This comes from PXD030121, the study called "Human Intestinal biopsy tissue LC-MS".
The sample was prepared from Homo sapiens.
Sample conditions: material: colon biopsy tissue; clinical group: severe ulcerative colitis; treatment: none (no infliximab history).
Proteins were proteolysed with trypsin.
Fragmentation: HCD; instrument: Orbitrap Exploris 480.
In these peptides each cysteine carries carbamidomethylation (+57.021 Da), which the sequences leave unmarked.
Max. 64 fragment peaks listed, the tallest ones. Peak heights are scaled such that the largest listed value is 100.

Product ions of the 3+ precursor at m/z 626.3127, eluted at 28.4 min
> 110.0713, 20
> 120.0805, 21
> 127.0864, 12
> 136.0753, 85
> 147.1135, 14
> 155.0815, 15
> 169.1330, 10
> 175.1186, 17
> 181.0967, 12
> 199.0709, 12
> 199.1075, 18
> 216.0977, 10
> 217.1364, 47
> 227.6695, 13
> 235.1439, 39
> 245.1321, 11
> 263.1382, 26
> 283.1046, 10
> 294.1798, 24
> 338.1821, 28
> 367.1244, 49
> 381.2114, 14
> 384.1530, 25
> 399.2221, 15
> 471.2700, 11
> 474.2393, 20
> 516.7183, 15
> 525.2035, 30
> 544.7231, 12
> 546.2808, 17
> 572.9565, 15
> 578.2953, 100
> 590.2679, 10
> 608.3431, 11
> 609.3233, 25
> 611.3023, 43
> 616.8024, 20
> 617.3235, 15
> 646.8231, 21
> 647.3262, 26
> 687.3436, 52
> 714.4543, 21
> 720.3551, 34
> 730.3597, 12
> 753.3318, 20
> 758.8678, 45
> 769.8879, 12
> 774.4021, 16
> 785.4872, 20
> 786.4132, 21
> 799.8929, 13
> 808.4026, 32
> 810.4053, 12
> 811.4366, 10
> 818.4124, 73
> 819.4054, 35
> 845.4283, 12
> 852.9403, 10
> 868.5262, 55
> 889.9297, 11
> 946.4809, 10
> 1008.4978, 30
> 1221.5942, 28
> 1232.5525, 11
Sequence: SGPPVFAPSNHVSEAQPR (prob. 0.99)
Modified residues: none | Elemental formula: C82H125N25O26 | Calculated monoisotopic mass: 1875.9228 Da | Share of listed intensity explained: 34% | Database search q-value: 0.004 | Source protein: Pleckstrin homology domain-containing family O member 2 (PLEKHO2, Q8TD55) | Position in protein: 180-197 | Taxon: Homo sapiens | Neutral mass: 1875.916 Da | Order taken from the database: S1-G2, P8-H11, S13-E14, A15-P17
What each peak is: 175.1186 (y1) | 471.2700 (y4) | 687.3436 (y6) | 786.4132 (y7) | 1221.5942 (y11) | 611.3023 (y11++) | 646.8231 (y12++) | 720.3551 (y13++) | 769.8879 (y14++) | 818.4124 (y15++) | 578.2953 (y16+++) | 730.3597 (b15-H2O++) | 294.1798 (internal PPV) | 110.0713 (Imm-H) | 120.0805 (Imm-F) | 647.3262 (y12++ isotope)